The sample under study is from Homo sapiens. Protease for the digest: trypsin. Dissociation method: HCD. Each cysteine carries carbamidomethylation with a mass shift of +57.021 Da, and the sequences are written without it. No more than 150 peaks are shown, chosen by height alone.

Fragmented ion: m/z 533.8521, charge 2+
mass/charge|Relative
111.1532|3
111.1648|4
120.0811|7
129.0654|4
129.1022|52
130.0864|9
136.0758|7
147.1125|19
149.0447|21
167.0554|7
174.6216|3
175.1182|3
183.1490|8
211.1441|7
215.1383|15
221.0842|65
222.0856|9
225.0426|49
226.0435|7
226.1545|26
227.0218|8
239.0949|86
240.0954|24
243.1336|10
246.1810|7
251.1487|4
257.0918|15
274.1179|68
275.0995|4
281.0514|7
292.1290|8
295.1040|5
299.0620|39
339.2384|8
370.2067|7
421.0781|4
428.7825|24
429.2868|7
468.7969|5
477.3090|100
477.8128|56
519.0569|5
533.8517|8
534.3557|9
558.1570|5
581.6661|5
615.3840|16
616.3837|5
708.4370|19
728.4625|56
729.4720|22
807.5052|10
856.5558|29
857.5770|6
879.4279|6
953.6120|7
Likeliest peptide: IPKIQQLVK
Conf.: 99%
PTMs: none; Formula: C50H91N13O12; Theoretical neutral mass: 1065.6910 Da; Protein: Endoplasmic reticulum chaperone BiP (HSPA5, P11021); Residues: 368-376; Organism: Homo sapiens; Residues whose order the peaks leave open: none
Peak assignments:
m/z 147.1125: y1
m/z 246.1810: y2
m/z 615.3840: y5
m/z 728.4625: y6
m/z 856.5558: y7
m/z 428.7825: y7++
m/z 953.6120: y8
m/z 477.3090: y8++
m/z 211.1441: b2
m/z 339.2384: b3
m/z 708.4370: b6
m/z 129.1022: y1-H2O
m/z 130.0864: y1-NH3
m/z 468.7969: y8-NH3++
m/z 183.1490: a2
m/z 533.8517: p++
m/z 370.2067: int. IQQ
m/z 429.2868: y7++ 13C
m/z 477.8128: y8++ 13C
m/z 534.3557: p++ 13C
m/z 616.3837: y5 13C
m/z 729.4720: y6 13C